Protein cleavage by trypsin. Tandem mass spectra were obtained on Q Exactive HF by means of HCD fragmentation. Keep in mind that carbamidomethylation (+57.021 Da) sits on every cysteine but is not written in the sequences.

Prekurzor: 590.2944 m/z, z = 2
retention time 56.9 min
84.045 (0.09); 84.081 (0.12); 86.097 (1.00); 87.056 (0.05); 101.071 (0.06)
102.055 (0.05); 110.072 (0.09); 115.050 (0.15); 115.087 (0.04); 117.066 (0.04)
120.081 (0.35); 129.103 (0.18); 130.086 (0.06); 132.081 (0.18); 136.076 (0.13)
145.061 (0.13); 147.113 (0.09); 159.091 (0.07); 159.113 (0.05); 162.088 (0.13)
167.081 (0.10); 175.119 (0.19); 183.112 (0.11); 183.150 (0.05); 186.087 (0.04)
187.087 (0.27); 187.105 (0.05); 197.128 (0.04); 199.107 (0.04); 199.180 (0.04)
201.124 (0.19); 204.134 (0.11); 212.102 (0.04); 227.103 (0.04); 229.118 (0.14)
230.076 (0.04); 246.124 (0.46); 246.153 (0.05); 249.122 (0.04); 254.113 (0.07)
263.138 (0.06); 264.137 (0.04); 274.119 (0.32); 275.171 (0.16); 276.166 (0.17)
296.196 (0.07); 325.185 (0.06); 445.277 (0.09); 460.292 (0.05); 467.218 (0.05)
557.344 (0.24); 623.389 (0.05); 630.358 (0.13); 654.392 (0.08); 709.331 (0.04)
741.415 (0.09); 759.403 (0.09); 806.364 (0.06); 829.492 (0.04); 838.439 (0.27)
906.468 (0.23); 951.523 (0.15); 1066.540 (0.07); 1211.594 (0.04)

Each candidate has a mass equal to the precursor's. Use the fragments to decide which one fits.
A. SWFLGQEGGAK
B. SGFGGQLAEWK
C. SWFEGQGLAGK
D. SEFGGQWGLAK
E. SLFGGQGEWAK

Answer: C
For the b and y ions, the match counts are 5 for A, 2 for B, 8 for C, 2 for D and 2 for E.

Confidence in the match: confident
Fragment matches: imm. L/I 86.097, a2 246.124, imm. F 120.081, b2 274.119, y9 906.468, y1-H2O 129.103, y3 275.171, y7 630.358, imm. K-NH3 84.081, y2 204.134, y1 147.113, y8 759.403, imm. E-H2O 84.045, y5 445.277, imm. W 159.091, imm. Q 101.071, y1-NH3 130.086, imm. E 102.055, y2-NH3 187.105, internal GQ 186.087